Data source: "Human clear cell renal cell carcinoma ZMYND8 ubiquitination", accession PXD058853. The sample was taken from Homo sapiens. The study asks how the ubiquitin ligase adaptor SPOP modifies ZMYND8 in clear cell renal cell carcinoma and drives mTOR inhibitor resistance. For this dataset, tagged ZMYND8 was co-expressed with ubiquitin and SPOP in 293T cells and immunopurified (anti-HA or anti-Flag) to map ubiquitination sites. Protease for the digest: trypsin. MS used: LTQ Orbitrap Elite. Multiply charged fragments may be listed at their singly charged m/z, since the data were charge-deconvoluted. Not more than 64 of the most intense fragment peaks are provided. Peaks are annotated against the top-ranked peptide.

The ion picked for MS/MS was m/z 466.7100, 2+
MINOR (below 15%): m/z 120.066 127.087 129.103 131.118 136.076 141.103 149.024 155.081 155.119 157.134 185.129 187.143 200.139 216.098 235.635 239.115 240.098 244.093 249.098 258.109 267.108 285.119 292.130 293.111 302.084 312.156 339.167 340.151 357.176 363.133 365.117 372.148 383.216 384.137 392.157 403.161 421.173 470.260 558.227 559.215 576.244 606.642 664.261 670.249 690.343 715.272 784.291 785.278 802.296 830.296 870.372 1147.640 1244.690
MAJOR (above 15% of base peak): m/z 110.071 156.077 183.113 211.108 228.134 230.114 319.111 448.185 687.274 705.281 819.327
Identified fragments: 156.077 = y1 +H, 285.119 = y2 +E, 448.185 = y3 +Y, 576.244 = y4 +Q, 705.281 = y5 +E, 819.327 = y6 +N, 228.134 = b2 +LN, 357.176 = b3 +E, 267.108 = y2-H2O, 558.227 = y4-H2O, 559.215 = y4-NH3, 687.274 = y5-H2O, 802.296 = y6-NH3, 211.108 = b2-NH3, 339.167 = b3-H2O, 340.151 = b3-NH3, 200.139 = a2, 216.098 = int(NE-CO), 230.114 = int(EQ-CO), 240.098 = int(EQ-H2O), 244.093 = int(NE), 258.109 = int(EQ), 292.130 = int(QY), 293.111 = int(YE), 403.161 = int(EQY-H2O), 421.173 = int(EQY), 110.071 = Imm-H, 136.076 = Imm-Y
Shortlist: {"LNEQYEH": 0.99}
Molecular formula: C40H57N11O15 | Calculated mass: 931.4036 Da | Precursor error: +2.0 ppm | Matched intensity: 57% | Protein's organism: Homo sapiens | Observed mass: 931.405 Da | Specificity: one end was not made by the enzyme | Order not shown by the fragments: none